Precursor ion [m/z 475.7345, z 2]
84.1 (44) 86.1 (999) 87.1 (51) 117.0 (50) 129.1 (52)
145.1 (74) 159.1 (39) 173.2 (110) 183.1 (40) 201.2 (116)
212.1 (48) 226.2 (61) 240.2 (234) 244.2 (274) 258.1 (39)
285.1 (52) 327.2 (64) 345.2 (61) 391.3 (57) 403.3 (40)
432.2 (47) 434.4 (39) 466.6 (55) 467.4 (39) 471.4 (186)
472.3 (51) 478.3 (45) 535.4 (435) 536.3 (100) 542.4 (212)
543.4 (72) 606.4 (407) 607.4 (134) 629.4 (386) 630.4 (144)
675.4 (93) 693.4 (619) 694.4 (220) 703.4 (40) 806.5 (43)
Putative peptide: GSLSAGSM[Oxidation]PK
Posterior probability: 99%
Modified residues: oxidation on M8 | Molecular formula: C38H67N11O15S | Calculated monoisotopic mass: 949.4539 Da | Backbone bonds with an ion: 7 of 9 | Taxon: Toxoplasma gondii | Precursor neutral mass: 949.454 Da
Fragment ions:
imm(L/I): 86.1
y7: 693.4
y5: 535.4
y6: 606.4
y2: 244.2
b3-H2O: 240.2
y7 13C: 694.4
b7-H2O: 542.4
y6 13C: 607.4
y5 13C: 536.3
y7-H2O: 675.4
b2: 145.1
b7-H2O 13C: 543.4
b4-H2O: 327.2
y2-H2O: 226.2
b4: 345.2
y3: 391.3
y1-H2O: 129.1
y4: 478.3
y8: 806.5
b3: 258.1

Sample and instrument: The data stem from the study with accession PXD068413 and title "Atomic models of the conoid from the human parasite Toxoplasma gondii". Material from Toxoplasma gondii was analysed. enzyme=trypsin. Source instrument: Orbitrap Eclipse. Fragments were measured at unit resolution, so match them within 0.5 m/z.